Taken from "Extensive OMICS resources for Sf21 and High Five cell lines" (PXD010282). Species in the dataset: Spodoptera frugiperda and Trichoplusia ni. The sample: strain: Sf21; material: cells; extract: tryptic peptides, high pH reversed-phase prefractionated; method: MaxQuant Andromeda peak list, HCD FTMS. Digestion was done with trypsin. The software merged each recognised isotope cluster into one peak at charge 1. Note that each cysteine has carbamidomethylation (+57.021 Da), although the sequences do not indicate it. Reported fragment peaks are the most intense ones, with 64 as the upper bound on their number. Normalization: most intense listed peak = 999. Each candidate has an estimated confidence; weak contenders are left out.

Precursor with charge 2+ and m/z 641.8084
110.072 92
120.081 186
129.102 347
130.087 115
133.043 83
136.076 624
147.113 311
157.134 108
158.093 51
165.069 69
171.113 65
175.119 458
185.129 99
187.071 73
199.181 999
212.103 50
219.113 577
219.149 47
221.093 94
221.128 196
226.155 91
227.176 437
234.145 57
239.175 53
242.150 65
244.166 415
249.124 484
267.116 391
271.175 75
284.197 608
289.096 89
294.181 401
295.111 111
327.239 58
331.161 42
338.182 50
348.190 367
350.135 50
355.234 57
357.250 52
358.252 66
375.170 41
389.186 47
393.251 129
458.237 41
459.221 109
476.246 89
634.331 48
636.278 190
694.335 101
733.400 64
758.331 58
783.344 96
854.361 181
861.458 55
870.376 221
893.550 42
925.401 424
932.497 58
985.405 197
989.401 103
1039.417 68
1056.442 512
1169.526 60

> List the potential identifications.
1) ILADSFCQNSK, 99%

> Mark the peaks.
147.11: y1 +K; 234.15: y2 +S; 348.19: y3 +N; 476.25: y4 +Q; 636.28: y5 +C; 783.34: y6 +F; 870.38: y7 +S; 985.41: y8 +D; 1056.44: y9 +A; 1169.53: y10 +L; 227.18: b2 +IL; 129.10: y1-H2O; 130.09: y1-NH3; 331.16: y3-NH3; 458.24: y4-H2O; 459.22: y4-NH3; 1039.42: y9-NH3; 199.18: a2; 350.14: DSF internal; 120.08: imm(F); 133.04: imm(C(cam))

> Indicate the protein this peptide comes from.
tRNA-dihydrouridine(20a/20b) synthase [NAD(P)+] (LOC118282216, A0A9R0DLG5, Spodoptera frugiperda), residues 52 to 62; it is shared, with other genes numbering 1.

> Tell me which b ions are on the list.
b2.

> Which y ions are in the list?
y1, y2, y3, y4, y5, y6, y7, y8, y9 and y10.

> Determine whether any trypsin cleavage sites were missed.
Missed cleavages: none.